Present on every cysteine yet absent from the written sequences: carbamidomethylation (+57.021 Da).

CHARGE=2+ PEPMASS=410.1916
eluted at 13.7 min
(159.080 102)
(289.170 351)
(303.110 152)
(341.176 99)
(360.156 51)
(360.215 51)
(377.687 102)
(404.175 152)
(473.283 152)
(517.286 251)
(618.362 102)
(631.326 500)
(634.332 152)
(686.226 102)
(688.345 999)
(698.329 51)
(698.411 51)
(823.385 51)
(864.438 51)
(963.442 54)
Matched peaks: y(6) 688.345; y(5) 631.326; y(2) 289.170; y(4) 517.286; b(3) 303.110; y(3) 404.175
Sequence: MGNLDNR (prob. 0.99)
Chemical formula: C31H54N12O12S | Calculated mass: 818.3705 Da | Intensity explained: 67% | Backbone bonds with an ion: 5 of 6 | Precursor neutral mass: 818.369 Da | Order not shown by the fragments: N6-R7

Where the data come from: Digestion enzyme: trypsin.